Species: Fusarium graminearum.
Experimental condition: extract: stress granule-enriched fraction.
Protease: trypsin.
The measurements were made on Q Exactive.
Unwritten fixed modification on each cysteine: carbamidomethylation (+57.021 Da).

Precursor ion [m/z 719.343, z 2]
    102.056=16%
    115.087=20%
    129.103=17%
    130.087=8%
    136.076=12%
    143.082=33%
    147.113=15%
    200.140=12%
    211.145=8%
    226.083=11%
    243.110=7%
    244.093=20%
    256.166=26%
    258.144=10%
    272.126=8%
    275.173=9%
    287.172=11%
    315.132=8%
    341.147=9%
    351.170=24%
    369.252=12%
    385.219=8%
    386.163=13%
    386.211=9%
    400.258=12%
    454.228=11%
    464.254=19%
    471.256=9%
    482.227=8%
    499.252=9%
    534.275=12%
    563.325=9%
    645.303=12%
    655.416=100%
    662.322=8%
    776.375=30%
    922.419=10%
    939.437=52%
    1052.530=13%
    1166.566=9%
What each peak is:
y7+: 939.437
b2+: 143.082
y6+: 776.375
int. EN: 244.093
a2+: 115.087
y1-H2O+: 129.103
Imm-E: 102.056
y1+: 147.113
b4+: 386.163
y8+: 1052.530
y4+: 534.275
Imm-Y: 136.076
y5-NH3+: 645.303
int. EN-H2O: 226.083
y7-NH3+: 922.419
y2-NH3+: 258.144
y9+: 1166.566
y3-NH3+: 386.211
b5+: 499.252
y2+: 275.173
a5+: 471.256
y3-H2O+: 385.219
b6+: 662.322
b5-NH3+: 482.227
b3+: 272.126
int. AEN: 315.132
y1-NH3+: 130.087
int. NQ: 243.110
Proposed peptide: AAENIYNQMQQK 0.99
PTMs: none | Theoretical neutral mass: 1436.6718 Da | Share of listed intensity explained: 61% | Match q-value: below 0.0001 | Neutral mass: 1436.671 Da | Residues whose order the peaks leave open: N7-Q8, M9-Q10